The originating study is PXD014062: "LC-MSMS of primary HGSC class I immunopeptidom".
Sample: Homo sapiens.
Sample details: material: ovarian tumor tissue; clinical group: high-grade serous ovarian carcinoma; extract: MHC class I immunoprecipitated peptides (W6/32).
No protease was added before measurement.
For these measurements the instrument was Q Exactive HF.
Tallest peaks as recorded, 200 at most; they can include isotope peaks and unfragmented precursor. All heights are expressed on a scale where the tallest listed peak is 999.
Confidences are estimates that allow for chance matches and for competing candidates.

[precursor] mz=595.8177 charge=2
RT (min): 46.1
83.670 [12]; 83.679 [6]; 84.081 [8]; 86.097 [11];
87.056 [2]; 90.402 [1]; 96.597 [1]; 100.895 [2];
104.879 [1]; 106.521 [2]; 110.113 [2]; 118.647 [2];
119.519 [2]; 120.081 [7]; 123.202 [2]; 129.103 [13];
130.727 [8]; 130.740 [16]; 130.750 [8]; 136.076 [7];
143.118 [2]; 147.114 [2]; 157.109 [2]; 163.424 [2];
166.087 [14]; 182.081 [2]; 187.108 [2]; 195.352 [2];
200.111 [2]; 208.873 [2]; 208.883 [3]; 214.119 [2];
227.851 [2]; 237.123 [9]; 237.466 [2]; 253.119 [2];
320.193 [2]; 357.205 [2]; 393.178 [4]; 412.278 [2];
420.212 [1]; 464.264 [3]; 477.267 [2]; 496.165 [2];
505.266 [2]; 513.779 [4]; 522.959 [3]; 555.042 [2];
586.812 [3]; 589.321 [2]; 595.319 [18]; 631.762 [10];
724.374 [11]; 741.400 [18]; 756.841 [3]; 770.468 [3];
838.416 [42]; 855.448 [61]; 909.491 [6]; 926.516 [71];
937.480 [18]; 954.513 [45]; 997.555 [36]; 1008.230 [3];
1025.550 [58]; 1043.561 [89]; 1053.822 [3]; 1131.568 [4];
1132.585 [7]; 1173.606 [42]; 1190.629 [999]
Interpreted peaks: {"87.056": "immonium N", "120.081": "immonium F", "166.087": "y1", "237.123": "y2", "412.278": "b3", "586.812": "p-H2O^2", "724.374": "b6-NH3", "741.400": "b6", "838.416": "b7-NH3", "855.448": "b7", "926.516": "a8", "937.480": "b8-NH3", "954.513": "b8", "997.555": "a9", "1025.550": "b9", "1190.629": "p"}
Proposed peptides:
1. RVREAENVAF, 90%
PTMs: none
Monoisotopic mass: 1189.6204 Da
Bond coverage: 5 of 9
Species: Homo sapiens